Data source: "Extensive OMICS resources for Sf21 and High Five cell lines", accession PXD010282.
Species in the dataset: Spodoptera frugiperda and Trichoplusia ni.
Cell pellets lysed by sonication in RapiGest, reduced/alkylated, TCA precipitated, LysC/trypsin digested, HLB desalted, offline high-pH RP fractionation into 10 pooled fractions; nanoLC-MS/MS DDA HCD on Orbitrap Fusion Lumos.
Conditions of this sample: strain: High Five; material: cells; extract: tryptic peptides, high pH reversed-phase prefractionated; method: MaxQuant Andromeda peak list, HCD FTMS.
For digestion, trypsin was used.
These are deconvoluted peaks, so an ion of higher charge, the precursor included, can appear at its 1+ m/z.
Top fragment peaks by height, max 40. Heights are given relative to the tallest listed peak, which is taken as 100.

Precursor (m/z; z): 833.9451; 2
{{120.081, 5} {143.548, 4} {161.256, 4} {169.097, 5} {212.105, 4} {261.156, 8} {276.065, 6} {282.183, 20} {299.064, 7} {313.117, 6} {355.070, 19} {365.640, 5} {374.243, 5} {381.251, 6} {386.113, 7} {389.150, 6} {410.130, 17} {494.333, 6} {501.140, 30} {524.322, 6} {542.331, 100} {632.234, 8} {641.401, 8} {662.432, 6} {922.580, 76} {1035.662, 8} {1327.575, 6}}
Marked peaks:
- y2, 261.156
- y3, 374.243
- y5, 542.331
- y6, 641.401
- y9, 922.580
- y10, 1035.662
- b5, 632.234
- b3-H2O, 386.113
- b4-H2O, 501.140
- internal PA, 169.097
- internal C[+57.0215]D, 276.065
- internal LPA, 282.183
- internal PALV, 381.251
- internal C[+57.0215]DI, 389.150
Possible sequences:
1) ENC[+57.0215]DILPALVPALNK (prob. 90%)
Elemental formula: C73H123N19O23S
Monoisotopic mass: 1665.8760 Da
Precursor error: -0.2 ppm
Bonds covered: 6 of 14
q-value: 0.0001
Source protein: UDP-glucose:glycoprotein glucosyltransferase (LOC113492729, A0A7E5VCZ8)
Organism: Trichoplusia ni
Observed mass: 1665.876 Da